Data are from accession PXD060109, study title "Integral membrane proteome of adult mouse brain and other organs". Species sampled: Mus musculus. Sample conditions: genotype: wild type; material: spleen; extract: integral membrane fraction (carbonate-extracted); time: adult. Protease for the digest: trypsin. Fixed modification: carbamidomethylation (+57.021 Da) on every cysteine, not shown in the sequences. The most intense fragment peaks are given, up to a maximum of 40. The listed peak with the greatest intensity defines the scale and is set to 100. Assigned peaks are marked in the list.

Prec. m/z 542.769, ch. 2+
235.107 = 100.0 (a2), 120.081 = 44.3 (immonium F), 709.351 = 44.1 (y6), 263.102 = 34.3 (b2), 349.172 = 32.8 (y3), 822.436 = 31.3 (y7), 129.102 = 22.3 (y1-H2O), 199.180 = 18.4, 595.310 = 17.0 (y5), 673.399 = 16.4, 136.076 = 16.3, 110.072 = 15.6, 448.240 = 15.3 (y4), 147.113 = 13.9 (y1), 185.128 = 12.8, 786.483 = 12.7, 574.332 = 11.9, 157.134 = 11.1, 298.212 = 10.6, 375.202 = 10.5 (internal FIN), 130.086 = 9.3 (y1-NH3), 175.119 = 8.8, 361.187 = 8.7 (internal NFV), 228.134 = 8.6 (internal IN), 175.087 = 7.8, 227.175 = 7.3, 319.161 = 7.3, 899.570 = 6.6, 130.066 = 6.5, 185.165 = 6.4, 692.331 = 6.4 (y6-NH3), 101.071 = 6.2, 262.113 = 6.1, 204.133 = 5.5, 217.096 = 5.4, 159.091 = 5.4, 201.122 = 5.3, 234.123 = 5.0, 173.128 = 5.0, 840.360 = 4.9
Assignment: DFINFVSDK (confident)
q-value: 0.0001 | Source protein: Thioredoxin-related transmembrane protein 1 (Tmx1, Q8VBT0) | Species: Mus musculus